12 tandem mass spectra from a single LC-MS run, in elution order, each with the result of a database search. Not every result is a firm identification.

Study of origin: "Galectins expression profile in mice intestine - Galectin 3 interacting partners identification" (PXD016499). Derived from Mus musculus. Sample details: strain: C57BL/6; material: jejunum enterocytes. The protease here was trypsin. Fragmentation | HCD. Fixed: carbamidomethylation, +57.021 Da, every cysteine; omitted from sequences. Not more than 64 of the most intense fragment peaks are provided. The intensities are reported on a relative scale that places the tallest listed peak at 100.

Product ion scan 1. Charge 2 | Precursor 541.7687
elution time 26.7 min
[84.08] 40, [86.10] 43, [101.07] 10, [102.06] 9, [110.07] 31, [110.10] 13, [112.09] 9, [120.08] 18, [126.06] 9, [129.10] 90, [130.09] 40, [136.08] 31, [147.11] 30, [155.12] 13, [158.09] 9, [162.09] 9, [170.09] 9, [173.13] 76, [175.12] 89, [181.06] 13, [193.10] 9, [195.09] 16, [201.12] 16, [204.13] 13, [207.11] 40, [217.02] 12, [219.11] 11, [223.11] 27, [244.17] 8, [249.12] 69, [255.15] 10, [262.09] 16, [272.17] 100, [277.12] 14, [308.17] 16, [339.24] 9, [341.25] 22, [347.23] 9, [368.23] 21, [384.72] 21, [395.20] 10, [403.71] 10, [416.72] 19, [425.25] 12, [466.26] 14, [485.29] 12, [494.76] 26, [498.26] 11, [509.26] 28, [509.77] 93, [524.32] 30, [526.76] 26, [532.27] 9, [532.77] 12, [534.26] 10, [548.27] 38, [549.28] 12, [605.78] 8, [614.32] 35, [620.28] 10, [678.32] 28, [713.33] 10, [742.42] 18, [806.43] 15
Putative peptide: [Delta:H(2)C(2)]-SYKENIM[Oxidation]R
How sure: fair
Other candidates: none
Precursor neutral mass: 1081.523 Da
Fragment annotation: imm K-17 (84.08); imm L/I (86.10); imm E (102.06); imm R-17 (112.09); imm Y (136.08); y1-17 (158.09); y1 (175.12); a2 (249.12); b2 (277.12); y6-17(2+) (395.20); y6(2+) (403.71); y4-64 (485.29); precursor-64(2+) (509.77); precursor-18(2+) (532.77); b4 (534.26); y4 (549.28); y5-64 (614.32); y5 (678.32); y6-64 (742.42); y6 (806.43)

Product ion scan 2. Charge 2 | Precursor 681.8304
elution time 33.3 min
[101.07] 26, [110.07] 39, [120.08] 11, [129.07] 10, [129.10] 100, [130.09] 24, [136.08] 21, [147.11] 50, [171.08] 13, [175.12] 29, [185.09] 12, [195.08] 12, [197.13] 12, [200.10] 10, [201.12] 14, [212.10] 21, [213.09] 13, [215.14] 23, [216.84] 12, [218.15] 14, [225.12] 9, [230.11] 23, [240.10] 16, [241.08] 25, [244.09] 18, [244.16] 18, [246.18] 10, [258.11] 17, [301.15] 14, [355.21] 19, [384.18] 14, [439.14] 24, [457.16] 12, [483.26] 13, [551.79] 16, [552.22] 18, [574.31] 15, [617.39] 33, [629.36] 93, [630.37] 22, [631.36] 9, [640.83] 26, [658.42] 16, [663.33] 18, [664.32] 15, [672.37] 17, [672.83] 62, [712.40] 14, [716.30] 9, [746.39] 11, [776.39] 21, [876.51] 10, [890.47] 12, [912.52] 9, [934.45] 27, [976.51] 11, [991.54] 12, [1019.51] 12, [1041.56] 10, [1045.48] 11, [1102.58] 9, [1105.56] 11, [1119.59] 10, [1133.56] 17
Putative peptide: QEESLM[Oxidation]PSQAVK
How sure: tentative
Other candidates: none
Precursor neutral mass: 1361.646 Da
Fragment annotation: a1 (101.07); y1-18 (129.10); y1-17 (130.09); y1 (147.11); a2 (230.11); b2-18 (240.10); b2-17 (241.08); y2 (246.18); b2 (258.11); int. PSQA (384.18); b4-17 (457.16); int. PSQAV (483.26); y6 (629.36); precursor-18(2+) (672.83); y7-64 (712.40); b6-18 (716.30); y7 (776.39); y9-64 (912.52); y9 (976.51); y10-64 (1041.56); y10 (1105.56)

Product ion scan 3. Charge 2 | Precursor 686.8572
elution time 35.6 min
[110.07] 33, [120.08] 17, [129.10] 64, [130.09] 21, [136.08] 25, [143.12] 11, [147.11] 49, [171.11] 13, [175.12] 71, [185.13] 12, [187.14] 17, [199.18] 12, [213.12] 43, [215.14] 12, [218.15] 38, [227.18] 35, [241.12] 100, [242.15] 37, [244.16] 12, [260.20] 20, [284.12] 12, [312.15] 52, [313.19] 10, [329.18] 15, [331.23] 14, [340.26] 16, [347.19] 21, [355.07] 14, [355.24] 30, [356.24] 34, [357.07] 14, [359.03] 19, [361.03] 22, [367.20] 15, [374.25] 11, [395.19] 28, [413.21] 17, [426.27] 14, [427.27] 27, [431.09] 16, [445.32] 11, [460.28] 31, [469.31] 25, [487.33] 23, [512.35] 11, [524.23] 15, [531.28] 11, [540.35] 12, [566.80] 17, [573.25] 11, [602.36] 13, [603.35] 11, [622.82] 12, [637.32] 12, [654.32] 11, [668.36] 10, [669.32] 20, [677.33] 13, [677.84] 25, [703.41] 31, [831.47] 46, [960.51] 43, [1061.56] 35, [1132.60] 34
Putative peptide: [Delta:H(2)C(2)]-VDATEQTDLAKR
How sure: fair
Other candidates: none
Precursor neutral mass: 1371.700 Da
Fragment annotation: y1 (175.12); int. LA (185.13); a2 (213.12); b2 (241.12); b3 (312.15); y3-18 (356.24); y3 (374.25); b4-18 (395.19); b4 (413.21); y4 (487.33); b5-18 (524.23); y9(2+) (531.28); y10(2+) (566.80); y5 (602.36); y6 (703.41); y7 (831.47); y8 (960.51); y9 (1061.56); y10 (1132.60)

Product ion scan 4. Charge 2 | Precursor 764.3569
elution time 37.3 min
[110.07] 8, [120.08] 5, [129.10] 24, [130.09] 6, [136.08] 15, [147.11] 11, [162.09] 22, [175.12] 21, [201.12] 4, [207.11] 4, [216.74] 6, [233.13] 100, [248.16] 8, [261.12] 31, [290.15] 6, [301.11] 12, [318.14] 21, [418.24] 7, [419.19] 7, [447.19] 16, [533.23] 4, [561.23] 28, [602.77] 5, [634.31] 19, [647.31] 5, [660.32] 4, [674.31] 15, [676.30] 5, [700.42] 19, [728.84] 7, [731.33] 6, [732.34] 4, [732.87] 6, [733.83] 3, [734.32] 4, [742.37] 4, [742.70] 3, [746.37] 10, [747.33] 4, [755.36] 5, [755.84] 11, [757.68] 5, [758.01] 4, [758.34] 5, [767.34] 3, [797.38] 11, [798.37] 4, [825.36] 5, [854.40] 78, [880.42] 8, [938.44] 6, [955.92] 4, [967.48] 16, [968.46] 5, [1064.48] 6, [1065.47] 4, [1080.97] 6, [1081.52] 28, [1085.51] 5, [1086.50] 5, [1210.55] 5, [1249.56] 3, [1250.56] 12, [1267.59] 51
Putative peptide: [Delta:H(2)C(2)]-AYGENIGYSEKDR
How sure: fair
Other candidates: none
Precursor neutral mass: 1526.699 Da
Fragment annotation: imm Y (136.08); y1 (175.12); a2 (233.13); b2 (261.12); y2 (290.15); int. GEN (301.11); b3 (318.14); y3 (418.24); y7-17(2+) (419.19); b4 (447.19); a5 (533.23); b5 (561.23); y5 (634.31); b6 (674.31); b7 (731.33); precursor-18(2+) (755.36); precursor-17(2+) (755.84); y6 (797.38); y7 (854.40); y8 (967.48); y9 (1081.52); y10 (1210.55); y11-18 (1249.56); y11-17 (1250.56); y11 (1267.59)

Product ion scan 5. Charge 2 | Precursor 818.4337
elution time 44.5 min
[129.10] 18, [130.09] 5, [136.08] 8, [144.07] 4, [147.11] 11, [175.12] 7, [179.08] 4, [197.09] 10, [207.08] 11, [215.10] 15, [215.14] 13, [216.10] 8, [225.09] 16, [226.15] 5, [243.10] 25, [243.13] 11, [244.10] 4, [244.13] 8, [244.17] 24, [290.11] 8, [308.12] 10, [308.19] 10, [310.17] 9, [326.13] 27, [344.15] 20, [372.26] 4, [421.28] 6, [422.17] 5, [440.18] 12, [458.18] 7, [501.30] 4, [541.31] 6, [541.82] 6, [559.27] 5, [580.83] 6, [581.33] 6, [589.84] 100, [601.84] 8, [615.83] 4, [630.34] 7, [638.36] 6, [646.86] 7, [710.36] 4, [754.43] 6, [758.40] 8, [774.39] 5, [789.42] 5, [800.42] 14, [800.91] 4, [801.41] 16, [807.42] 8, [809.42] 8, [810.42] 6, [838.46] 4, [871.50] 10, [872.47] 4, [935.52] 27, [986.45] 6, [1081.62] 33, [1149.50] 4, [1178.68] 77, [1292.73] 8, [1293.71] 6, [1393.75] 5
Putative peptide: [Acetyl]-EATNPPIIQEEKPK
How sure: fair
Other candidates: none
Precursor neutral mass: 1634.853 Da
Fragment annotation: y1-18 (129.10); y1-17 (130.09); a1 (144.07); y1 (147.11); a2 (215.10); int. TN (216.10); b2-18 (225.09); y2-18 (226.15); b2 (243.10); y2 (244.17); int. PPI (308.19); b3-18 (326.13); b3 (344.15); y3 (372.26); int. PPII (421.28); b4-18 (440.18); b4 (458.18); y4 (501.30); y9(2+) (541.31); y9(2+) isotope (541.82); y10-18(2+) (580.83); y10-18(2+) isotope (581.33); y10(2+) (589.84); y5 (630.34); y11(2+) (646.86); y6 (758.40); precursor-18(2+) (809.42); y9 (1081.62); y10 (1178.68); y11 (1292.73); y12 (1393.75)

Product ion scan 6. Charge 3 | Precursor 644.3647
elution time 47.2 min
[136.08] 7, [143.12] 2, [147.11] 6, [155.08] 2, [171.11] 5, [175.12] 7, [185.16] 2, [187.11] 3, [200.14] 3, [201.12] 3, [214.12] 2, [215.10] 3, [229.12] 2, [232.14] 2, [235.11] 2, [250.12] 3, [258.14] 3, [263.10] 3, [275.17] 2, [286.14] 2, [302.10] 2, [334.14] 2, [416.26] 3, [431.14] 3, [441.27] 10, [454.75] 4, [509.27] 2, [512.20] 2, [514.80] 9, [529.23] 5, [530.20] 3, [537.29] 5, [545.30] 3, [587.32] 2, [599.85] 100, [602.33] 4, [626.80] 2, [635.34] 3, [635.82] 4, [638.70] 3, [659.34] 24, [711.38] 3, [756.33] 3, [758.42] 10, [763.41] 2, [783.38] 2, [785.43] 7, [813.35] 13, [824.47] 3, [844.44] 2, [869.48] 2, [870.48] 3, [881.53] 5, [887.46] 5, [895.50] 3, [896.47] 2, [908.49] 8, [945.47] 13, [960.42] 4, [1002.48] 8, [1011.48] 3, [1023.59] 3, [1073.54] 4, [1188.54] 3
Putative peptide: [Acetyl]-LRDNGLLAKPTHGDIIR
How sure: speculative
Other candidates: none
Precursor neutral mass: 1930.072 Da
Fragment annotation: y1 (175.12); b3(2+) (214.12); y8(2+) (454.75); y10-18(2+) (545.30); precursor-17(3+) (638.70); b6 (711.38); b7 (824.47); b16-17(2+) (870.48); b8 (895.50); y8 (908.49); b9 (1023.59)

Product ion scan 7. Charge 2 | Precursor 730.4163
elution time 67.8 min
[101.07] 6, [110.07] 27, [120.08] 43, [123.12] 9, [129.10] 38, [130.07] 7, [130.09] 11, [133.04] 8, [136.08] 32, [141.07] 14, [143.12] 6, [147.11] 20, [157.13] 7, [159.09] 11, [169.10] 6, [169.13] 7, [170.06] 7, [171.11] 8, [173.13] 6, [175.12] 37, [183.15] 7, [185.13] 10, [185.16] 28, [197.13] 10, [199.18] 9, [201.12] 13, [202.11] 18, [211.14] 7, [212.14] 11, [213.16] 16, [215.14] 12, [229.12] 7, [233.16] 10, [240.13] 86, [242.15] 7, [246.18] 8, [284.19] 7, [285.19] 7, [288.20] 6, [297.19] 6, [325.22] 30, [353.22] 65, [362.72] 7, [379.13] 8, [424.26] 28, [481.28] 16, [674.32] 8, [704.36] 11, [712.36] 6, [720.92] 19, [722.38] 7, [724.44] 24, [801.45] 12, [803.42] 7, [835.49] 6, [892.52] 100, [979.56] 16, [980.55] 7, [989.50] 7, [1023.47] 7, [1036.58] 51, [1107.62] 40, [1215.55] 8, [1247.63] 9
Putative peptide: [Delta:H(2)C(2)]-GGVIAGSPAPPELIR
How sure: good
Other candidates: none
Calculated monoisotopic mass: 1458.8195 Da
Organism: Mus musculus
Precursor neutral mass: 1458.818 Da
Fragment annotation: b2 (141.07); int. IA-28 (157.13); int. PA (169.10); y1 (175.12); int. IA (185.13); int. VI-28 (185.16); a3 (212.14); int. VI (213.16); b3 (240.13); int. IAG (242.15); y2 (288.20); a4 (325.22); b4 (353.22); b5 (424.26); b6 (481.28); y6 (724.44); y8 (892.52); y9 (979.56); y10 (1036.58); y11 (1107.62)

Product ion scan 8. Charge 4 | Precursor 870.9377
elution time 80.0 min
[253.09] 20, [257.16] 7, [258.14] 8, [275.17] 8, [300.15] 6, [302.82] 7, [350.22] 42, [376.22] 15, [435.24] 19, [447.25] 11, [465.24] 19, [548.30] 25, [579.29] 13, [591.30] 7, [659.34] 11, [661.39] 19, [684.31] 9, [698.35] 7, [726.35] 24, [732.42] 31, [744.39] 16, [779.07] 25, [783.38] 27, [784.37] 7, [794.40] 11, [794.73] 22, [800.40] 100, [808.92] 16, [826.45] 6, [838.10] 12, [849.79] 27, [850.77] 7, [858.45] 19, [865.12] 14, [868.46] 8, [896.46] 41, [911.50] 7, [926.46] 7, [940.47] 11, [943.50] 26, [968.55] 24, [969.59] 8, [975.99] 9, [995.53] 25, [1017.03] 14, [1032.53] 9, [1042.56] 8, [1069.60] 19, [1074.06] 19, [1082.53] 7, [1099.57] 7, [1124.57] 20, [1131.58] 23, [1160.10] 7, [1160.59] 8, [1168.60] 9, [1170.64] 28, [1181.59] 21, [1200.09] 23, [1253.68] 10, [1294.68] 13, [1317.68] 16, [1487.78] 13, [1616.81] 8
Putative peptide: FAPQFSGYQQQDSQELLAFILDGLHEDLNR at M+1
How sure: tentative
Other candidates: none
Precursor neutral mass: 3479.722 Da (M+1 peak)
Fragment annotation: b5 (591.30); y6 (783.38); y7 (896.46); y19(2+) (1099.57); y10 (1181.59); y11 (1294.68)

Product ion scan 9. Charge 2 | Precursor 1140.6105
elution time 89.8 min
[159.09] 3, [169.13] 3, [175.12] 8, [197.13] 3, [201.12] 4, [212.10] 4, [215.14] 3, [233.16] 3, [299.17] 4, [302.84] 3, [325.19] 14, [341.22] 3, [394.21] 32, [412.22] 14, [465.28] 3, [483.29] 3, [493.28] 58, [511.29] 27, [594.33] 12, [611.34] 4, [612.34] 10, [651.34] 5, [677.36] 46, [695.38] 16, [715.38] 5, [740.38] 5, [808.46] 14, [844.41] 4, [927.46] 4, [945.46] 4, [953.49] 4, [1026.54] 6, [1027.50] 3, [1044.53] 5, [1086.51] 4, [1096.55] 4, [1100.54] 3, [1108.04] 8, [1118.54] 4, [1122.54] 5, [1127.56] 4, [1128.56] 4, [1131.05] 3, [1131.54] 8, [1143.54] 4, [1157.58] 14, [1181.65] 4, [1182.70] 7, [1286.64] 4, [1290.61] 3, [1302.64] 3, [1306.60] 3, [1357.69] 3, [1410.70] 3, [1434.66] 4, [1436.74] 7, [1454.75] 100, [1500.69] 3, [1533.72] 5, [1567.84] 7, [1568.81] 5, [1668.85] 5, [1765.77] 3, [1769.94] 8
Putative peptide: [Delta:H(2)C(2)]-LGQSVTTIPTVGFNVETVTYK
How sure: good
Other candidates: none
Calculated monoisotopic mass: 2279.2049 Da
Organism: Mus musculus
Precursor neutral mass: 2279.206 Da
Fragment annotation: a2 (169.13); b2 (197.13); int. VT (201.12); int. TI (215.14); b3 (325.19); b4-18 (394.21); b4 (412.22); a5 (483.29); b5-18 (493.28); b5 (511.29); b6-18 (594.33); y5 (611.34); b6 (612.34); b7-18 (695.38); y6 (740.38); b8-18 (808.46); y8 (953.49); y10 (1157.58); y12 (1357.69); y13-18 (1436.74); y13 (1454.75); y14 (1567.84); y16 (1769.94)

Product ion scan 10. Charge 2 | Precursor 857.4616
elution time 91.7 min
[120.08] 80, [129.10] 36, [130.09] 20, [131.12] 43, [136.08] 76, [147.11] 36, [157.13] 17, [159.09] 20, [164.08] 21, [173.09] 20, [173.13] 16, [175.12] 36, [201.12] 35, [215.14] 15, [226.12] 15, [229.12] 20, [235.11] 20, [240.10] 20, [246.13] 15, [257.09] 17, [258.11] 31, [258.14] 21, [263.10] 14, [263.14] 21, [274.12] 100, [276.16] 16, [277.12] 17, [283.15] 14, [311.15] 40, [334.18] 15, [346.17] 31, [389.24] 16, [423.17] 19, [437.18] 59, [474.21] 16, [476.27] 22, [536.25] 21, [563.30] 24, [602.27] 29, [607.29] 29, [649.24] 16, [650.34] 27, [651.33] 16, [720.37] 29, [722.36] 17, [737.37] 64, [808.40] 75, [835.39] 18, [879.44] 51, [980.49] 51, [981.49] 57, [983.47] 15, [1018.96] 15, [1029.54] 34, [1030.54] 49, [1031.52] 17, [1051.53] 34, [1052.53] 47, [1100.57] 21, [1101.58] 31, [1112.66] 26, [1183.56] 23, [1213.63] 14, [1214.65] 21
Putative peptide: not identified
Precursor neutral mass: 1712.909 Da

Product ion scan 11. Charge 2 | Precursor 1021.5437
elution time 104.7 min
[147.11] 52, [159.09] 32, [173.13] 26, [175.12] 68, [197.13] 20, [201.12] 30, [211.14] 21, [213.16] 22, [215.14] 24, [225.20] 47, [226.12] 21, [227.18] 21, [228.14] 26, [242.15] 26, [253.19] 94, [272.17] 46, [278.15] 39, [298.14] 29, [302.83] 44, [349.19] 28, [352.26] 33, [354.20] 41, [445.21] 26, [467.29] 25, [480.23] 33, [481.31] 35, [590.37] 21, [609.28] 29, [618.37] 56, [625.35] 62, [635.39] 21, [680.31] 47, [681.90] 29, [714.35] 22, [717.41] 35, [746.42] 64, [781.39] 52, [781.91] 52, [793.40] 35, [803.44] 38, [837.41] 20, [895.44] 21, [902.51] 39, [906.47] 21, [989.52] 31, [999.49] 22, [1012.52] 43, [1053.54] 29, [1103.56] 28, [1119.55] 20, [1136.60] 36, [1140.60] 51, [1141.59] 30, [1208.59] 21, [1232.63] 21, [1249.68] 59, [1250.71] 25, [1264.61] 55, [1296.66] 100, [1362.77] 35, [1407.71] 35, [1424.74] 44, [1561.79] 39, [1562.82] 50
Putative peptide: [Delta:H(2)C(2)]-LLVEHQGVSFLLAEMAMK
How sure: fair
Other candidates: none
Precursor neutral mass: 2041.073 Da
Fragment annotation: y1 (147.11); int. LV (213.16); a2 (225.20); int. LL (227.18); b2 (253.19); y2 (278.15); y3 (349.19); b3 (352.26); y4 (480.23); b4 (481.31); a5 (590.37); y5 (609.28); b5 (618.37); b11(2+) (625.35); y6 (680.31); b12(2+) (681.90); b13(2+) (717.41); b6 (746.42); y14(2+) (781.39); y7 (793.40); b7 (803.44); y15-17(2+) (837.41); y16(2+) (895.44); b8 (902.51); y8 (906.47); b9 (989.52); y9 (1053.54); b10 (1136.60); y10 (1140.60); b11 (1249.68); y12 (1296.66); b12 (1362.77); y13-17 (1407.71); y13 (1424.74); y14 (1561.79)

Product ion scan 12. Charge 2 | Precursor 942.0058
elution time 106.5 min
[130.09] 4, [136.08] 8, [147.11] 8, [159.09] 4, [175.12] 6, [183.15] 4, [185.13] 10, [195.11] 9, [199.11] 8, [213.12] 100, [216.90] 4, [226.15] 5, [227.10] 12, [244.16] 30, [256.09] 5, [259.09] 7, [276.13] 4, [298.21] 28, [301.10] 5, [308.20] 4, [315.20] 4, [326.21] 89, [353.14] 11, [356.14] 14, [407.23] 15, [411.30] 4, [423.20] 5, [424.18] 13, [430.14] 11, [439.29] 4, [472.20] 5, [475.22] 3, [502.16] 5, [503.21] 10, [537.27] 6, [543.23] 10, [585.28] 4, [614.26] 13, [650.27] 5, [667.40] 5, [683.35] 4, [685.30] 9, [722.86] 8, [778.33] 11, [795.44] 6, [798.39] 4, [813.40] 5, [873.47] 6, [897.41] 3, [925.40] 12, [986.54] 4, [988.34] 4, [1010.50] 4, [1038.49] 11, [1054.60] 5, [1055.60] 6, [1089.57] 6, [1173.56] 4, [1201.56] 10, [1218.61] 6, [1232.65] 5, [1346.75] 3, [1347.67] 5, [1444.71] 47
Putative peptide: [Acetyl]-LGLIPEEFFQFLYPK
How sure: good
Other candidates: none
Calculated monoisotopic mass: 1881.9917 Da
Organism: Mus musculus
Precursor neutral mass: 1881.997 Da
Fragment annotation: y1-17 (130.09); imm Y (136.08); y1 (147.11); a2 (185.13); b2-18 (195.11); int. PE-28 (199.11); b2 (213.12); y2-18 (226.15); int. PE (227.10); y2 (244.16); int. EE (259.09); int. FQ (276.13); a3 (298.21); b3-18 (308.20); b3 (326.21); int. PEE (356.14); y3 (407.23); a4 (411.30); int. FFQ (423.20); b4 (439.29); int. PEEF (503.21); y11(2+) (722.86); y6 (795.44); y8 (1089.57); y9 (1218.61); y10 (1347.67); y11 (1444.71)